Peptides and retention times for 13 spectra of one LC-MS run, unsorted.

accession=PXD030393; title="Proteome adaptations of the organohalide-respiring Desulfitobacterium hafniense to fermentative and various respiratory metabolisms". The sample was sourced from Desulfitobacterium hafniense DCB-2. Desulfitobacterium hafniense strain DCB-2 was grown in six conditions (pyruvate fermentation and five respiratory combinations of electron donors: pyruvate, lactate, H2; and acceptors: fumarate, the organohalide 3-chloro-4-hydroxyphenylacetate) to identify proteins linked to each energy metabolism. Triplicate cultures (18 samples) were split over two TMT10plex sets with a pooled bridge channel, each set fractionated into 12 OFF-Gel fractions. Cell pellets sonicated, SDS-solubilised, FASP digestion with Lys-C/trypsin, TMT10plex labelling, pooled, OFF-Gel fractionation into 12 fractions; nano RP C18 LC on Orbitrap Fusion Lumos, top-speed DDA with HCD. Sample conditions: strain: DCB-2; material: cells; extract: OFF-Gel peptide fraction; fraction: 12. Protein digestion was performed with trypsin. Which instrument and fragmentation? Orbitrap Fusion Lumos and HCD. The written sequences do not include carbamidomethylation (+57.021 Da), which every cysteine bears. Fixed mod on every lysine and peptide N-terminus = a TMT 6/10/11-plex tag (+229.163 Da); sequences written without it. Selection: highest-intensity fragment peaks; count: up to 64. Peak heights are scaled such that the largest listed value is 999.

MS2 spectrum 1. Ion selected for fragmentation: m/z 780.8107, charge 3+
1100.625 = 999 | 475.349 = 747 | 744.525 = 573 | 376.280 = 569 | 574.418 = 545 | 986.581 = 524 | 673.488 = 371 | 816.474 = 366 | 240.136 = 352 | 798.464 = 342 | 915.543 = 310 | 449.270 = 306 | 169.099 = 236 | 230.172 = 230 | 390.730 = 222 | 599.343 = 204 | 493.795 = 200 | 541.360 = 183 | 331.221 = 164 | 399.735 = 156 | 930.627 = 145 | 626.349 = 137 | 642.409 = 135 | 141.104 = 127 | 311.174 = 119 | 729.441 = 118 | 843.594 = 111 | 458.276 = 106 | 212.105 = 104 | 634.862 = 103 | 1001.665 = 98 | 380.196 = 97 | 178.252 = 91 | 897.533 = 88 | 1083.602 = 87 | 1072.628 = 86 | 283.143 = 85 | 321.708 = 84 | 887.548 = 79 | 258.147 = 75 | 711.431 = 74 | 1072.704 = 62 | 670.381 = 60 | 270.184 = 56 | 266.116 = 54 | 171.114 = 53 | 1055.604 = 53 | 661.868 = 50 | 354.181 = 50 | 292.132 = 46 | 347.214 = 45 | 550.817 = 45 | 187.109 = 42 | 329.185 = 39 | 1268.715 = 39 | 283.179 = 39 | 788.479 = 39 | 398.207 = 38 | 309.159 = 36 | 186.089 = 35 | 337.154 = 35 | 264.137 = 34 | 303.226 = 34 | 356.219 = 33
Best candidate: TPLTSSVANPAAASVAVVVK
Confidence: 99%
Annotated peaks: 376.280 (y1+); 475.349 (y2+); 574.418 (y3+); 673.488 (y4+); 744.525 (y5+); 843.594 (y6+); 930.627 (y7+); 1001.665 (y8+); 1072.704 (y9+); 331.221 (b1+); 541.360 (b3+); 642.409 (b4+); 729.441 (b5+); 816.474 (b6+); 915.543 (b7+); 986.581 (b8+); 1100.625 (b9+); 1268.715 (b11+); 711.431 (b5-H2O+); 798.464 (b6-H2O+); 897.533 (b7-H2O+); 1083.602 (b9-NH3+); 303.226 (a1+); 788.479 (a6+); 887.548 (a7+); 1072.628 (a9+); 141.104 (int(PA-CO)); 169.099 (int(PA)); 171.114 (int(VA)); 186.089 (int(AN)); 187.109 (int(SV)); 212.105 (int(NP)); 240.136 (int(PAA)); 258.147 (int(SVA)); 270.184 (int(VAV)); 283.143 (int(ANP)); 311.174 (int(PAAA)); 329.185 (int(AASV)); 354.181 (int(ANPA)); 398.207 (int(PAAAS)); 230.172 (whole tag)
Elution time: 102.2 minutes

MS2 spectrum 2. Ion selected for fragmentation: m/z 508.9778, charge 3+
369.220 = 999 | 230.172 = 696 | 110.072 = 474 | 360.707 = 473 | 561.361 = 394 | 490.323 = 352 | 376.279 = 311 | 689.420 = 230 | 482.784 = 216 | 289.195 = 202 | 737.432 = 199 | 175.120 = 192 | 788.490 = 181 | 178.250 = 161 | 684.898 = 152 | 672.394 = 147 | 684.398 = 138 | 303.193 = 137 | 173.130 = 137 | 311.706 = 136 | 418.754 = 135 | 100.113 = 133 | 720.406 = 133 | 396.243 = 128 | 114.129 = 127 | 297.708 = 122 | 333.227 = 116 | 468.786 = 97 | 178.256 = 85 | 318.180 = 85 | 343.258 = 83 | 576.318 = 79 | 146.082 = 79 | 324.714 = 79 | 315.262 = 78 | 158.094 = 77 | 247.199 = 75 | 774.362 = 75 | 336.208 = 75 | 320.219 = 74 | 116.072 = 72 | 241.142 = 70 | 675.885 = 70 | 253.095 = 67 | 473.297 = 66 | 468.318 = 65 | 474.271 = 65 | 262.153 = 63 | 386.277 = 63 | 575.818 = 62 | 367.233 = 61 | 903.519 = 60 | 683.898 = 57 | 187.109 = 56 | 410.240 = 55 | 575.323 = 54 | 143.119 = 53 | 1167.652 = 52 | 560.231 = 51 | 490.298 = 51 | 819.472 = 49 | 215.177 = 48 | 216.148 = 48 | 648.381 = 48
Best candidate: RVHDVQANK
Confidence: 99%
Annotated peaks: 376.279 (y1+); 490.323 (y2+); 561.361 (y3+); 689.420 (y4+); 788.490 (y5+); 903.519 (y6+); 386.277 (b1+); 311.706 (b3++); 737.432 (b4+); 369.220 (b4++); 418.754 (b5++); 482.784 (b6++); 575.323 (b8++); 473.297 (y2-NH3+); 672.394 (y4-NH3+); 468.318 (b2-NH3+); 303.193 (b3-NH3++); 720.406 (b4-NH3+); 360.707 (b4-NH3++); 819.472 (b5-NH3+); 410.240 (b5-NH3++); 474.271 (b6-NH3++); 253.095 (int(HD)); 110.072 (immonium H); 230.172 (whole tag)
Elution time: 44.0 minutes

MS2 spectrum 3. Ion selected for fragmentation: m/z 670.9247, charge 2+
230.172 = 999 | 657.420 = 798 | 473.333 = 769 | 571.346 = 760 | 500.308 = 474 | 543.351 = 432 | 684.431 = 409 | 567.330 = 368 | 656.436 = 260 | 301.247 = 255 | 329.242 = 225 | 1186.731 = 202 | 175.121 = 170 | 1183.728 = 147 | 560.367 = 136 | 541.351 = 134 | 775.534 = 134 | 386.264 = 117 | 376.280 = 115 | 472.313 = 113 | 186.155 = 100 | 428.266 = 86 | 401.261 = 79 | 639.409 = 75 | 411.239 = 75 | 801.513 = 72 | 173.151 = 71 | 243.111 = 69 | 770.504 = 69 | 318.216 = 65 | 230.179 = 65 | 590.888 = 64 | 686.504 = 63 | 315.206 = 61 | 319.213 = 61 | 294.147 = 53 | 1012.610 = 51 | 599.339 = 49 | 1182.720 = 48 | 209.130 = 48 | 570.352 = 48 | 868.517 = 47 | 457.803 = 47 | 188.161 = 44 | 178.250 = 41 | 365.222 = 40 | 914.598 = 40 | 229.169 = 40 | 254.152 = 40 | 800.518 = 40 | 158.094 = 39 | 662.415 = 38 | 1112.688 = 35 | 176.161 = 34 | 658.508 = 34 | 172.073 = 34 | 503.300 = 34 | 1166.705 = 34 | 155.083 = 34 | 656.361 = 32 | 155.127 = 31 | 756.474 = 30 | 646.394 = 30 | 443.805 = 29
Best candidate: VGNAIPSPK
Confidence: 99%
Annotated peaks: 376.280 (y1+); 473.333 (y2+); 560.367 (y3+); 657.420 (y4+); 770.504 (y5+); 1012.610 (y8+); 329.242 (b1+); 386.264 (b2+); 500.308 (b3+); 571.346 (b4+); 684.431 (b5+); 868.517 (b7+); 639.409 (y4-H2O+); 301.247 (a1+); 472.313 (a3+); 543.351 (a4+); 656.436 (a5+); 662.415 (precursor-NH3++); 172.073 (int(GN)); 243.111 (int(GNA)); 230.172 (whole tag)
Elution time: 72.9 minutes

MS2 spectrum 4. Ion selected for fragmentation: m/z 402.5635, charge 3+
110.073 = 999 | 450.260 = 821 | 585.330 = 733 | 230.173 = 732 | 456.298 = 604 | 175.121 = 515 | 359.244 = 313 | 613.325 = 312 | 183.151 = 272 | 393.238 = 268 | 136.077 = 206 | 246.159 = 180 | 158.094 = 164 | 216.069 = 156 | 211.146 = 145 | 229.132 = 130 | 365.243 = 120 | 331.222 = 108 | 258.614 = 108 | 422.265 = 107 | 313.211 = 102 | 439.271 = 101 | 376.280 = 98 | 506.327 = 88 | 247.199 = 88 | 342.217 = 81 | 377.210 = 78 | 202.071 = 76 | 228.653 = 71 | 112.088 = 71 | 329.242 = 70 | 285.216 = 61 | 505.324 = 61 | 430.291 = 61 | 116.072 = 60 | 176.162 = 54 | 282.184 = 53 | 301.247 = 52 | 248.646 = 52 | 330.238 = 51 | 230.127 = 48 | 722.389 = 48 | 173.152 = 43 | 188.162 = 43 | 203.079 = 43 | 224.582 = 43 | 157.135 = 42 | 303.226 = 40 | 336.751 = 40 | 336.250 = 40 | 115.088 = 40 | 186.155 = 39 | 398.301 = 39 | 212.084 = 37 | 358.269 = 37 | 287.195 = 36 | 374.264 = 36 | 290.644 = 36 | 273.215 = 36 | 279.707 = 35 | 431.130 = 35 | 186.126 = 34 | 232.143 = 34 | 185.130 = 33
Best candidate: YGYHPLAR
Confidence: 99%
Annotated peaks: 175.121 (y1+); 246.159 (y2+); 359.244 (y3+); 456.298 (y4+); 228.653 (y4++); 393.238 (b1+); 450.260 (b2+); 613.325 (b3+); 158.094 (y1-NH3+); 229.132 (y2-NH3+); 342.217 (y3-NH3+); 439.271 (y4-NH3+); 365.243 (a1+); 422.265 (a2+); 585.330 (a3+); 157.135 (int(LA-CO)); 183.151 (int(PL-CO)); 185.130 (int(LA)); 211.146 (int(PL)); 282.184 (int(PLA)); 110.073 (immonium H); 112.088 (immonium R-NH3); 136.077 (immonium Y); 230.173 (whole tag)
Elution time: 56.7 minutes

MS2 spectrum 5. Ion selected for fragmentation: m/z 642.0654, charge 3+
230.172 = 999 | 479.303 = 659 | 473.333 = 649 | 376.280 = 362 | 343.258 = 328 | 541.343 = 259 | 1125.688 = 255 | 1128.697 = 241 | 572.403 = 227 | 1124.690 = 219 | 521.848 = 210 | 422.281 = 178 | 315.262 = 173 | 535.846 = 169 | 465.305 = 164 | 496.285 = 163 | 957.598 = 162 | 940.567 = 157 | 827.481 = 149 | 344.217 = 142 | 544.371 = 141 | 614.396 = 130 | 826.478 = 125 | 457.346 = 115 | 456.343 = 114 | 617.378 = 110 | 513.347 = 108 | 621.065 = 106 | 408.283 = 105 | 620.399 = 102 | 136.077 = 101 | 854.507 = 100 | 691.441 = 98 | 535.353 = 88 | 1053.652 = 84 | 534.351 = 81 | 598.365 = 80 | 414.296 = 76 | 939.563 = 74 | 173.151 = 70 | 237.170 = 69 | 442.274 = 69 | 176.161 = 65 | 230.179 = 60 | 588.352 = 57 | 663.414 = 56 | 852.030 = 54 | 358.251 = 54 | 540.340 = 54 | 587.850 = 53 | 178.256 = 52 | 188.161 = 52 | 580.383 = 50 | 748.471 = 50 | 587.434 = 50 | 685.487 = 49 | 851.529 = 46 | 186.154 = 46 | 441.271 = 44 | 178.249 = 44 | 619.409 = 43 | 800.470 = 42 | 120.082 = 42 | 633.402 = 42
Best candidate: KGAQNIYFAPK
Confidence: 99%
Annotated peaks: 376.280 (y1+); 473.333 (y2+); 237.170 (y2++); 544.371 (y3+); 691.441 (y4+); 854.507 (y5+); 587.434 (b1+); 358.251 (b3++); 422.281 (b4++); 957.598 (b5+); 479.303 (b5++); 535.846 (b6++); 617.378 (b7++); 940.567 (b5-NH3+); 1053.652 (b6-NH3+); 120.082 (immonium F); 136.077 (immonium Y); 230.172 (whole tag)
Elution time: 75.3 minutes

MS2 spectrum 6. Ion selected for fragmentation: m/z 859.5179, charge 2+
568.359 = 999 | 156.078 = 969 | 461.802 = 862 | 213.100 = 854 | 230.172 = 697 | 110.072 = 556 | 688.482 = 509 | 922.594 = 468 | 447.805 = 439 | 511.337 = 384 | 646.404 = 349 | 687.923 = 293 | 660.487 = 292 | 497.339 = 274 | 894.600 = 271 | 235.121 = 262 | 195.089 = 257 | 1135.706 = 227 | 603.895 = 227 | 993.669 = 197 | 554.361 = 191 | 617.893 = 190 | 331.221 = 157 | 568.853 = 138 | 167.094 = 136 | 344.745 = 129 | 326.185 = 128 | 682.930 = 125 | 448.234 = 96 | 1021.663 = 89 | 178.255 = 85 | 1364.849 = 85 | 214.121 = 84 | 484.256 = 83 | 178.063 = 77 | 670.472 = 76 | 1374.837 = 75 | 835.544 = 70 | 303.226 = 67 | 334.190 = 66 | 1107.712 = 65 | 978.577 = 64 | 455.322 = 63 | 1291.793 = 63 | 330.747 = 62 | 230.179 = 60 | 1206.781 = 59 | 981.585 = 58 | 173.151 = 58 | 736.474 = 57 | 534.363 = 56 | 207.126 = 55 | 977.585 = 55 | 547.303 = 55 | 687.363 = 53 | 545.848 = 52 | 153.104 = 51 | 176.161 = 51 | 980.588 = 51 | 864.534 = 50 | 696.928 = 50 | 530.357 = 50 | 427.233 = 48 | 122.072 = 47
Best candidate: TKPHVNVGTIGH
Confidence: 99%
Annotated peaks: 156.078 (y1+); 213.100 (y2+); 326.185 (y3+); 427.233 (y4+); 484.256 (y5+); 331.221 (b1+); 688.482 (b2+); 922.594 (b4+); 1021.663 (b5+); 1135.706 (b6+); 568.359 (b6++); 617.893 (b7++); 1291.793 (b8+); 646.404 (b8++); 696.928 (b9++); 195.089 (y2-H2O+); 670.472 (b2-H2O+); 1374.837 (b9-H2O+); 687.923 (b9-H2O++); 303.226 (a1+); 660.487 (a2+); 894.600 (a4+); 993.669 (a5+); 1107.712 (a6+); 207.126 (int(PH-CO)); 214.121 (int(VN)); 235.121 (int(PH)); 334.190 (int(PHV)); 448.234 (int(PHVN)); 455.322 (int(KP)); 547.303 (int(PHVNV)); 110.072 (immonium H); 230.172 (whole tag)
Elution time: 60.3 minutes

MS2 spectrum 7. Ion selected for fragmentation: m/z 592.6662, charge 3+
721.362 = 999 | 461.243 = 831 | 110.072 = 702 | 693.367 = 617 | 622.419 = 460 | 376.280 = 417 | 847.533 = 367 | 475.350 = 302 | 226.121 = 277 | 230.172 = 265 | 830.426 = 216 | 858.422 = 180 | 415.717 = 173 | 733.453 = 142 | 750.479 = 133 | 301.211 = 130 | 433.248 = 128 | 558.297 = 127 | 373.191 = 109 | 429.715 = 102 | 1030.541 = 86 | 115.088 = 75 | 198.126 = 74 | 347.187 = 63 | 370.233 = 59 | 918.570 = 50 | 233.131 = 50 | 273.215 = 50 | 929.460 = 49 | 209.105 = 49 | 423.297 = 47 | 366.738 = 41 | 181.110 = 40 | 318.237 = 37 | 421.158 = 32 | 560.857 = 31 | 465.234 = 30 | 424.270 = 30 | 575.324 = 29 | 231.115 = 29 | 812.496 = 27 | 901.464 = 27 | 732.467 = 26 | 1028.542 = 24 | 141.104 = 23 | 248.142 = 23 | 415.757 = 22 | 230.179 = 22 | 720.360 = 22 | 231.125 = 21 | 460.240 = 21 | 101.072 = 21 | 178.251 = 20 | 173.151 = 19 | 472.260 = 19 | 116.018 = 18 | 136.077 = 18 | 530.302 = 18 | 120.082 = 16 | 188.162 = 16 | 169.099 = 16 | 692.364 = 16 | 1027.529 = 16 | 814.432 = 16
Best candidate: ACPYHAPQFVK
Confidence: 99%
Annotated peaks: 376.280 (y1+); 475.350 (y2+); 622.419 (y3+); 750.479 (y4+); 847.533 (y5+); 424.270 (y5++); 918.570 (y6+); 301.211 (b1+); 461.243 (b2+); 558.297 (b3+); 721.362 (b4+); 858.422 (b5+); 429.715 (b5++); 929.460 (b6+); 465.234 (b6++); 732.467 (y4-H2O+); 733.453 (y4-NH3+); 415.757 (y5-NH3++); 273.215 (a1+); 433.248 (a2+); 530.302 (a3+); 693.367 (a4+); 830.426 (a5+); 901.464 (a6+); 141.104 (int(AP-CO)); 169.099 (int(AP)); 181.110 (int(HA-CO)); 198.126 (int(PQ-CO)); 209.105 (int(HA)); 226.121 (int(PQ)); 373.191 (int(PQF)); 421.158 (int(CPY)); 472.260 (int(PQFV)); 101.072 (immonium Q); 110.072 (immonium H); 120.082 (immonium F); 136.077 (immonium Y); 230.172 (whole tag)
Elution time: 71.8 minutes

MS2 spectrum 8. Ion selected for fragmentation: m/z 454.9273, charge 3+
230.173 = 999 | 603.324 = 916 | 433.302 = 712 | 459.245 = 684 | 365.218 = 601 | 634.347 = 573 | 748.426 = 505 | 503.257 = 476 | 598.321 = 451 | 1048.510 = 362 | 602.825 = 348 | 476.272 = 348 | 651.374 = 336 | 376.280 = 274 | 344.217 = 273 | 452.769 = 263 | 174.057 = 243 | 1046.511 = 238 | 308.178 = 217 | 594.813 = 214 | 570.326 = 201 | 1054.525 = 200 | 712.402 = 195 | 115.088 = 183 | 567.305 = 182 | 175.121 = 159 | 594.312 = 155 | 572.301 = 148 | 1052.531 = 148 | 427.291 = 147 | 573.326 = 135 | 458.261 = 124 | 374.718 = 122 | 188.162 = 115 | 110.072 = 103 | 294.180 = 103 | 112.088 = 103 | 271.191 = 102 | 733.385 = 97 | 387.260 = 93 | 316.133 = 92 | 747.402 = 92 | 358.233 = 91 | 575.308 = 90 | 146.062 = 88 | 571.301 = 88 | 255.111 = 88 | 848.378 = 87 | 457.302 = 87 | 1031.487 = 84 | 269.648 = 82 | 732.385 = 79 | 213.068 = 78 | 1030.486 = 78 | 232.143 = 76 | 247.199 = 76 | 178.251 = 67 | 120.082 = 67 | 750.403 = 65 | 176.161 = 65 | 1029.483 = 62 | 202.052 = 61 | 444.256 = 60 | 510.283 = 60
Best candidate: NDRPW[+31.9898]GK
Confidence: 90%
Annotated peaks: 376.280 (y1+); 433.302 (y2+); 651.374 (y3+); 748.426 (y4+); 374.718 (y4++); 452.769 (y5++); 510.283 (y6++); 344.217 (b1+); 459.245 (b2+); 308.178 (b3++); 712.402 (b4+); 634.347 (y3-NH3+); 444.256 (y5-NH3++); 598.321 (b3-NH3+); 112.088 (immonium R-NH3); 230.173 (whole tag)
Elution time: 54.9 minutes

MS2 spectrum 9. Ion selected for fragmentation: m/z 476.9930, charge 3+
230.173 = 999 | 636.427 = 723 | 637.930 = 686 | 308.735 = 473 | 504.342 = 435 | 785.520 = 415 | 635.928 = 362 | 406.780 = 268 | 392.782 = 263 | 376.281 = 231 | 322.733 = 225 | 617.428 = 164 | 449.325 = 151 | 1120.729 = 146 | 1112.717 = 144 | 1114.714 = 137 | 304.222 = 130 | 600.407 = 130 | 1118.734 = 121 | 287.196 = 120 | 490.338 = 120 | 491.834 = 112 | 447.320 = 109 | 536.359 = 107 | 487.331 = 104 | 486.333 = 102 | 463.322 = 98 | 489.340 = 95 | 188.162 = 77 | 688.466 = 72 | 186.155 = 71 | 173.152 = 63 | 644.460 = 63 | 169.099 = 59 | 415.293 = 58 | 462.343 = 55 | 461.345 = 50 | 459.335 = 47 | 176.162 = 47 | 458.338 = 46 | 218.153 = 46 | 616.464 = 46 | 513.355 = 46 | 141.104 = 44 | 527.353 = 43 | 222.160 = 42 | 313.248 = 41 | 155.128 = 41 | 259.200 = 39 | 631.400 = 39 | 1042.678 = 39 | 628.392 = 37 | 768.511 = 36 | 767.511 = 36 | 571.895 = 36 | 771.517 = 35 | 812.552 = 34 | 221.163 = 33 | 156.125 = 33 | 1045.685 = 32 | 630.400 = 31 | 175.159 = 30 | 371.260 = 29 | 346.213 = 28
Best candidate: GKPALGAK
Confidence: 99%
Annotated peaks: 376.281 (y1+); 447.320 (y2+); 504.342 (y3+); 617.428 (y4+); 688.466 (y5+); 785.520 (y6+); 571.895 (y7++); 287.196 (b1+); 644.460 (b2+); 322.733 (b2++); 371.260 (b3++); 812.552 (b4+); 406.780 (b4++); 463.322 (b5++); 491.834 (b6++); 527.353 (b7++); 486.333 (y3-H2O+); 600.407 (y4-NH3+); 259.200 (a1+); 616.464 (a2+); 230.173 (whole tag)
Elution time: 61.3 minutes

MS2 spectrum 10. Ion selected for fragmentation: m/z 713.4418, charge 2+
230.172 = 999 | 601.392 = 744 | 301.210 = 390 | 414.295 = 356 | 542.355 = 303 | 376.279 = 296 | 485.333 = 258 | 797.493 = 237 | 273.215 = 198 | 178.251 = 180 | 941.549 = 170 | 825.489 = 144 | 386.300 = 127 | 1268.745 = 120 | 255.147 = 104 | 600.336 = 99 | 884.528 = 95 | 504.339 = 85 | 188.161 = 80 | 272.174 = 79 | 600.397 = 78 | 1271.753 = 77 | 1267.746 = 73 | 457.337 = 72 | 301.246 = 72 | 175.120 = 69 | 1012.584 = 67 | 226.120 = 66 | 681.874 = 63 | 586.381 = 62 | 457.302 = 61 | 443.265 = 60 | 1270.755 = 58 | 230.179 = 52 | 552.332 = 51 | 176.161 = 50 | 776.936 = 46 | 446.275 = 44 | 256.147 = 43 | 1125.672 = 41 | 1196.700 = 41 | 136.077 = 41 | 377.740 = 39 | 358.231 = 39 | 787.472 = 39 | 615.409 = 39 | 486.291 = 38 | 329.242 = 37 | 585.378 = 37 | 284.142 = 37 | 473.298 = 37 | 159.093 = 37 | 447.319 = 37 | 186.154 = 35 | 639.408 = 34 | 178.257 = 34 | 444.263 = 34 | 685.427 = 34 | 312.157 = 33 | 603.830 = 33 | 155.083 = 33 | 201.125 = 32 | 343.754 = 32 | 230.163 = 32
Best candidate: ALAGPWPQK
Confidence: 99%
Annotated peaks: 376.279 (y1+); 504.339 (y2+); 601.392 (y3+); 787.472 (y4+); 884.528 (y5+); 941.549 (y6+); 1012.584 (y7+); 1125.672 (y8+); 301.210 (b1+); 414.295 (b2+); 485.333 (b3+); 542.355 (b4+); 639.408 (b5+); 825.489 (b6+); 273.215 (a1+); 386.300 (a2+); 457.337 (a3+); 797.493 (a6+); 155.083 (int(GP)); 226.120 (int(PQ)); 256.147 (int(PW-CO)); 284.142 (int(PW)); 159.093 (immonium W); 230.172 (whole tag)
Elution time: 86.2 minutes

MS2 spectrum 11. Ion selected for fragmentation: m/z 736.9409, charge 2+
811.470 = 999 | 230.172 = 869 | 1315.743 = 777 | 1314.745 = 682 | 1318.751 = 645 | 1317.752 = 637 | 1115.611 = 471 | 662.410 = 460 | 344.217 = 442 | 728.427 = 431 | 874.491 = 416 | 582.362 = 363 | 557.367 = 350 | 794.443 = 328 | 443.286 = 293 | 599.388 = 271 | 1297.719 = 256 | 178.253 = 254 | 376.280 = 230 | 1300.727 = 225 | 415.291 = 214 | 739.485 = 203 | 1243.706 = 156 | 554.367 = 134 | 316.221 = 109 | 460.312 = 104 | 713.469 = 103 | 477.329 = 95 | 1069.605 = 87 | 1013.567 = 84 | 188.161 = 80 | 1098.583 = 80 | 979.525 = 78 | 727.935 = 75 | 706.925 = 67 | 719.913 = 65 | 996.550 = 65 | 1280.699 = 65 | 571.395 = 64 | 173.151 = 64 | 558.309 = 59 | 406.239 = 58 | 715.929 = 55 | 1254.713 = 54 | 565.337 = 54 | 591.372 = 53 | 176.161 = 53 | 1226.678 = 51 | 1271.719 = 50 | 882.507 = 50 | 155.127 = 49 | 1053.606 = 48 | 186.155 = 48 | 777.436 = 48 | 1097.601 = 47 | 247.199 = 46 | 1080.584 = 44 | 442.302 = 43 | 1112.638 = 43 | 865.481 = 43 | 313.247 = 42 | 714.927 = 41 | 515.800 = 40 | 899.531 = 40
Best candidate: NVRPDANTK
Confidence: 99%
Annotated peaks: 376.280 (y1+); 477.329 (y2+); 591.372 (y3+); 662.410 (y4+); 777.436 (y5+); 874.491 (y6+); 515.800 (y7++); 565.337 (y8++); 344.217 (b1+); 443.286 (b2+); 599.388 (b3+); 811.470 (b5+); 406.239 (b5++); 882.507 (b6+); 996.550 (b7+); 1097.601 (b8+); 1013.567 (y7-NH3+); 1112.638 (y8-NH3+); 582.362 (b3-NH3+); 794.443 (b5-NH3+); 865.481 (b6-NH3+); 979.525 (b7-NH3+); 1080.584 (b8-NH3+); 316.221 (a1+); 415.291 (a2+); 571.395 (a3+); 1069.605 (a8+); 727.935 (precursor-H2O++); 728.427 (precursor-NH3++); 230.172 (whole tag)
Elution time: 49.1 minutes

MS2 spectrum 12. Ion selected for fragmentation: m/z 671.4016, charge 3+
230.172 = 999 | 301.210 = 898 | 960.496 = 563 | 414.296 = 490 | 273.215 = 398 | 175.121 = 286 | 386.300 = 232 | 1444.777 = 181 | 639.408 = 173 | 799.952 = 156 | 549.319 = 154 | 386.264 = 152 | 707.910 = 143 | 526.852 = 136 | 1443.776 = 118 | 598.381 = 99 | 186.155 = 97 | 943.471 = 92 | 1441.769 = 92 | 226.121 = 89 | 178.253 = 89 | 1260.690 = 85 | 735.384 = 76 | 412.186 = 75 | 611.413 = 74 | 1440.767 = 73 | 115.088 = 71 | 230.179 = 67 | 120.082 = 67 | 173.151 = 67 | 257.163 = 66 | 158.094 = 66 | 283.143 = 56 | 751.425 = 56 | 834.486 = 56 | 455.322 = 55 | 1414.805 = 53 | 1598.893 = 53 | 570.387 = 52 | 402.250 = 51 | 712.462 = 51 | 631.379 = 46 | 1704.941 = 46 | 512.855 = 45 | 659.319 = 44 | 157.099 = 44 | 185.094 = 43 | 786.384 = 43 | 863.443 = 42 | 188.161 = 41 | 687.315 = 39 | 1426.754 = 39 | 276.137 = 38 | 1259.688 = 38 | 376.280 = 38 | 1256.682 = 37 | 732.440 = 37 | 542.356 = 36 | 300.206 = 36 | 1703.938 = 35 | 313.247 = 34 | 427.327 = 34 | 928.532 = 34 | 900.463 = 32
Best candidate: AIPSPKPQGEFGAVR
Confidence: 99%
Annotated peaks: 175.121 (y1+); 402.250 (y4+); 549.319 (y5+); 735.384 (y7+); 863.443 (y8+); 960.496 (y9+); 1414.805 (y11+); 707.910 (y11++); 751.425 (y12++); 1598.893 (y13+); 799.952 (y13++); 301.210 (b1+); 414.296 (b2+); 598.381 (b4+); 526.852 (b6++); 639.408 (b8++); 732.440 (b10++); 834.486 (b12++); 158.094 (y1-NH3+); 257.163 (y2-NH3+); 943.471 (y9-NH3+); 273.215 (a1+); 386.300 (a2+); 570.387 (a4+); 157.099 (int(PS-CO)); 185.094 (int(PS)); 226.121 (int(PQ)); 276.137 (int(FGA)); 283.143 (int(PQG)); 412.186 (int(PQGE)); 427.327 (int(PK-CO)); 455.322 (int(PK)); 542.356 (int(SPK)); 120.082 (immonium F); 230.172 (whole tag)
Elution time: 75.6 minutes

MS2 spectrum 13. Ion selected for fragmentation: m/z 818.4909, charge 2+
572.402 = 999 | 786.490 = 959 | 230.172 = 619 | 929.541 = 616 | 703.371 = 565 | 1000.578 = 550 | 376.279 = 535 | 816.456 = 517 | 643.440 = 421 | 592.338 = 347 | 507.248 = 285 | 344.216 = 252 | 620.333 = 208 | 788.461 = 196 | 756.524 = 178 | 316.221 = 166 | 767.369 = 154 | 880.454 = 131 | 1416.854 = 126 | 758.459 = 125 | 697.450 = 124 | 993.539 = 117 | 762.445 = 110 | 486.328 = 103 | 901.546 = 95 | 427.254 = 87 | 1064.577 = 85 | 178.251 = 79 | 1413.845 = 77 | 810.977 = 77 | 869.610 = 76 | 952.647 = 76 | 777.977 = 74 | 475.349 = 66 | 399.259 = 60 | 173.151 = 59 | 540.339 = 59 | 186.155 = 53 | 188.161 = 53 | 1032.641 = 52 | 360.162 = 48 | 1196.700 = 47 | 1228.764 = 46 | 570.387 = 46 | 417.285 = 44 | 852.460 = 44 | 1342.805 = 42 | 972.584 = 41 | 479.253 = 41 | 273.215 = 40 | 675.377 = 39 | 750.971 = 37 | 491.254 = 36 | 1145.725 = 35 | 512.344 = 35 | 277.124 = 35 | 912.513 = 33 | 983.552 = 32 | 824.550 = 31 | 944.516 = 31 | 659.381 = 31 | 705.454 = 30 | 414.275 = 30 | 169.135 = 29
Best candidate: NM[+15.9949]IM[+31.9898]ILAPVK
Confidence: 90%
Annotated peaks: 376.279 (y1+); 475.349 (y2+); 572.402 (y3+); 643.440 (y4+); 756.524 (y5+); 869.610 (y6+); 1032.641 (y7+); 1145.725 (y8+); 344.216 (b1+); 491.254 (b2+); 767.369 (b4+); 880.454 (b5+); 993.539 (b6+); 1064.577 (b7+); 1228.764 (y9-CH4SO+); 427.254 (b2-CH4SO+); 540.339 (b3-CH4SO+); 703.371 (b4-CH4SO+); 816.456 (b5-CH4SO+); 929.541 (b6-CH4SO+); 1000.578 (b7-CH4SO+); 1196.700 (b9-CH4SO+); 316.221 (a1+); 852.460 (a5+); 786.490 (precursor-CH4SO++); 230.172 (whole tag)
Elution time: 94.7 minutes